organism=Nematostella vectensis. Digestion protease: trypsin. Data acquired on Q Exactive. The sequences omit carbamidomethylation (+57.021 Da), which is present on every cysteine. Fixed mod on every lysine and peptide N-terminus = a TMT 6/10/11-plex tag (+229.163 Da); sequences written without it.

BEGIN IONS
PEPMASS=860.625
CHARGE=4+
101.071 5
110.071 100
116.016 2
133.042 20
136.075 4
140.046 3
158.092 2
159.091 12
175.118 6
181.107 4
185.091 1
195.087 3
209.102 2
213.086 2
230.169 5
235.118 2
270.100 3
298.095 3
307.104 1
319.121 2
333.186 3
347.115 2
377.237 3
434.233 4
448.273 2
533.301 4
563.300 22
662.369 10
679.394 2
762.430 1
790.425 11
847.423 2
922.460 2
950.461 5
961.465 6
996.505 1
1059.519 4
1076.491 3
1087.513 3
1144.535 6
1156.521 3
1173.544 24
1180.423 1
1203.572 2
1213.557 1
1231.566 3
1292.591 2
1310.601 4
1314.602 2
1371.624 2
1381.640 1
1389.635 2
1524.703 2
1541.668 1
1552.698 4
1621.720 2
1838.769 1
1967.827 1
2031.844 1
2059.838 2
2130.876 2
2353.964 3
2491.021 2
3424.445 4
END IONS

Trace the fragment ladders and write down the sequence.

With a charge of 4+, the precursor at m/z 860.625 amounts to 3438.471 Da as a neutral molecule.

y ladder, read from the C-terminal end, beginning with water plus a proton (19.018):
y1 175.118: +156.100 = R
y3 333.186: +158.068 = a gap that could be A + S, or G + T
y4 434.233: +101.047 = T
y5 533.301: +99.068 = V
y(n) 847.423: +314.122 = a gap that could be Q + W
y(n) 961.465: +114.042 = N
y(n) 1076.491: +115.026 = D
y(n) 1173.544: +97.053 = P
y(n) 1310.601: +137.057 = H
y(n) 1381.640: +71.039 = A
y(n) 1541.668: +160.028 = C(+57.02)
Last y ion to whole peptide (MH+): 1897.81 = a gap, left open

b ions in order from the N-terminus, measured from a proton (1.007):
b1 377.237: +376.230 = F with the terminal +229.16
b2 448.273: +71.036 = A
b3 563.300: +115.027 = D
b4 662.369: +99.069 = V
b5 790.425: +128.056 = Q
b6 950.461: +160.036 = C(+57.02)
b7 1087.513: +137.052 = H
b8 1144.535: +57.022 = G
b9 1231.566: +87.031 = S
b11 1389.635: +158.069 = a gap that could be A + S, or G + T
b12 1552.698: +163.063 = Y

Joining the ladders at b 1552.698 and y 1541.668: 346.12 = a gap that could be C(+57.02) + W

Reading, N- to C-terminus: FADVQCHGS[158.069]Y[346.12]CAHPDN[314.122]VT[158.068]R (unresolved stretches are given as masses).

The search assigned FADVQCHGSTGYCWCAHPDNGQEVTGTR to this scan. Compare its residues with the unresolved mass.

Gap 158.069 -> TG (158.069)
Gap 346.12 -> C(cam)W (346.110)
Gap 314.122 -> GQE (314.123)
Gap 158.068 -> GT (158.069)
The peptide's calculated mass is 3438.477 Da.

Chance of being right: 0.99
Annotated peaks:
mz,ion
101.071,imm. Q
110.071,imm. H
133.042,imm. C(cam)
136.075,imm. Y
158.092,y1-NH3
159.091,imm. W
175.118,y1
181.107,int AH-CO
185.091,int PD-CO
195.087,int HG
209.102,int AH
213.086,int PD
230.169,cleaved tag
235.118,int HP
270.100,int CH-CO
298.095,int CH
319.121,int CW-CO
333.186,y3
347.115,int CW
377.237,b1
434.233,y4
448.273,b2
533.301,y5
563.300,b3
662.369,b4
762.430,a5
790.425,b5
847.423,y8
922.460,a6
950.461,b6
961.465,y9
1059.519,a7
1076.491,y10
1087.513,b7
1144.535,b8
1156.521,y11-NH3
1173.544,y11
1203.572,a9
1213.557,b9-H2O
1231.566,b9
1292.591,y12-H2O
1310.601,y12
1314.602,b10-H2O
1371.624,b11-H2O
1381.640,y13
1389.635,b11
1524.703,a12
1541.668,y14
1552.698,b12